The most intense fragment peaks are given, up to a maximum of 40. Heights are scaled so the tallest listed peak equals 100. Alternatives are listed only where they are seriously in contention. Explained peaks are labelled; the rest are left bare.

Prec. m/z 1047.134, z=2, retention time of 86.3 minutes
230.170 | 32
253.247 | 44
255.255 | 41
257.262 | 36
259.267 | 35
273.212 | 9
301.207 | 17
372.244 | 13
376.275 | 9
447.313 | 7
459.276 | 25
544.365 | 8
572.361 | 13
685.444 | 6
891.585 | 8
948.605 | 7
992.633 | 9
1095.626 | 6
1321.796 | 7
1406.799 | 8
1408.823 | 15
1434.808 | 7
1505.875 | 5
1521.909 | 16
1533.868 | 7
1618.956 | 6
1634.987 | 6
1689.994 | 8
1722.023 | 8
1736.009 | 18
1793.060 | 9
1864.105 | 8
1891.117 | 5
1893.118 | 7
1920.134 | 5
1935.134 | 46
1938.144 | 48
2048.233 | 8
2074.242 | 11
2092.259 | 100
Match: unknown

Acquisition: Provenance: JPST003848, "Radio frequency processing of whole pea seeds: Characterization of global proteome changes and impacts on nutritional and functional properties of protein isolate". The material is from Lathyrus oleraceus subsp. oleraceus. Sample conditions: material: seed protein isolate. Cleavage enzyme: trypsin. Instrument used: Q Exactive.